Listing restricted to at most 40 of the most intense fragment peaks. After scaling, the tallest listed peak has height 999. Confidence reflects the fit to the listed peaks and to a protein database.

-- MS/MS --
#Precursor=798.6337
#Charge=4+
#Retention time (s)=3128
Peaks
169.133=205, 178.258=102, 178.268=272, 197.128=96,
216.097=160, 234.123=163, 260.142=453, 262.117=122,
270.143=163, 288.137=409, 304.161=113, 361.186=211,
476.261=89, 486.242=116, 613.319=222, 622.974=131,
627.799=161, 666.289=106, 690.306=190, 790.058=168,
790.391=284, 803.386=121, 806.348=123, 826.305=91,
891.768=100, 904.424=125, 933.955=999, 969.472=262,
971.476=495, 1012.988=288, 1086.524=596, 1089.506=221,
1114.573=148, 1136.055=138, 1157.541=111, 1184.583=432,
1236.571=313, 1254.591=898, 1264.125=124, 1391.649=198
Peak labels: [(169.133, "int(PV-CO)"), (197.128, "int(PV)"), (216.097, "int(SQ)"), (260.142, "a2"), (288.137, "b2"), (304.161, "y2"), (476.261, "int(PGHAL)"), (486.242, "y9++"), (613.319, "int(PGHALH)"), (622.974, "y18+++"), (627.799, "y12++"), (666.289, "b5"), (690.306, "y6"), (790.058, "y23+++"), (790.391, "y23+++ M+1"), (803.386, "y7"), (806.348, "b7-H2O"), (933.955, "y18++"), (969.472, "b18++"), (971.476, "y9"), (1012.988, "y20++"), (1086.524, "y21++"), (1136.055, "y22++"), (1157.541, "y11"), (1184.583, "y23++"), (1236.571, "b11-H2O"), (1391.649, "y13")]
Peptide matches:
1. LC[+71.0371]SQYGTPVFSAPGHALHPGEPALGEAEER - 75%
2. another sequence or form - 25%

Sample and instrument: Sample details: organism: Papio (baboon). Proteolysis was carried out with trypsin. Instrument: Orbitrap Fusion Lumos; fragmentation: HCD.